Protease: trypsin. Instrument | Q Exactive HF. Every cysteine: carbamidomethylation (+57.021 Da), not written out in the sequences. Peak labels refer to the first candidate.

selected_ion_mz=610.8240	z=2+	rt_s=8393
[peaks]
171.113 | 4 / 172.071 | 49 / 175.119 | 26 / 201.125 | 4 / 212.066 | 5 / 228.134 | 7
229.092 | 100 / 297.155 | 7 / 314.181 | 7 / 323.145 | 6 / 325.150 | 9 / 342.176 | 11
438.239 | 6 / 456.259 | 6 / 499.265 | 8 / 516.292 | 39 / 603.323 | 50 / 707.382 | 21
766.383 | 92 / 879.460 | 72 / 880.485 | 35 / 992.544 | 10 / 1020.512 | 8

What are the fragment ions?
mz,ion
175.119,y1
516.292,y4
603.323,y5
766.383,y6
879.460,y7
992.544,y8
172.071,b2
229.092,b3
342.176,b4
499.265,y4-17
212.066,b3-17
325.150,b4-17
438.239,b5-17
314.181,a4
171.113,int(GL)
228.134,int(GGL)

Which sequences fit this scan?
NGGLLYSPPFR
Conf.: almost certain, 99%
Next best: n/a

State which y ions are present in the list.
y1, y4, y5, y6, y7 and y8.

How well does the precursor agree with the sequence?
Using the theoretical m/z of 610.8248, one obtains an error of -1.2 ppm.

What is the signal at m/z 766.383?
m/z 766.383 = y6; the last 6 residues (YSPPFR), charge 1+.